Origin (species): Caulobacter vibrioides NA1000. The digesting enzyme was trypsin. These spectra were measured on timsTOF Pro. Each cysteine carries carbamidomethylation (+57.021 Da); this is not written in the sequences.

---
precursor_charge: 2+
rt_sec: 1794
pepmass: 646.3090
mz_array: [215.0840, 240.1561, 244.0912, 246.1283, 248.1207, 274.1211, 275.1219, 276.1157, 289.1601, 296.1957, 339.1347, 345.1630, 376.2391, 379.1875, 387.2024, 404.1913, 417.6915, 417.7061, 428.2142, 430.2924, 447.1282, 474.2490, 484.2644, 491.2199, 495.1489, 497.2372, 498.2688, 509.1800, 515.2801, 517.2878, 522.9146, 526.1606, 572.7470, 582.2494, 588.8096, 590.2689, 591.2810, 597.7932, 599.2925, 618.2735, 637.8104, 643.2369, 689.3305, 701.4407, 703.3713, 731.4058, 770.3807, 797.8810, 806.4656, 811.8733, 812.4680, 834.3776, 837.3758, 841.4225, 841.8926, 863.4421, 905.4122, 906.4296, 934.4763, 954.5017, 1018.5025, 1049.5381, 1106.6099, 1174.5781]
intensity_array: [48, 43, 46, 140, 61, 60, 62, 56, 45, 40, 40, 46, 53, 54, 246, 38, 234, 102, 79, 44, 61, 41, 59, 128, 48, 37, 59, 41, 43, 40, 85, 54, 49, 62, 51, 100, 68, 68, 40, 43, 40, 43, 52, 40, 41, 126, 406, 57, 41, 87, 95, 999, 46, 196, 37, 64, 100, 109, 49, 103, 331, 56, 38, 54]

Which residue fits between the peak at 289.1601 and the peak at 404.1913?
Observed 115.0312, residue mass 115.0269, matched to aspartate (D).

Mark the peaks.
y2 +NR 289.1601, y3 +D 404.1913, y4 +S 491.2199, y7 +PM(+15.99)V 834.3776, y7++ 417.6915, y8 +A 905.4122, y9 +L 1018.5025, b2 +LC 274.1211, b3 +L 387.2024, y7-CH4SO 770.3807, y9-CH4SO 954.5017, a2 246.1283

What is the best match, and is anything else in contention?
LCLAPM(+15.99)VSDNR
ID confidence: 0.99
Not ruled out: -

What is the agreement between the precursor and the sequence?
The calculated m/z is 646.3103, so the error is -2.0 ppm.

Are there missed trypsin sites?
Missed cleavages: none.

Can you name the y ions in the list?
y2, y3, y4, y7, y8 and y9.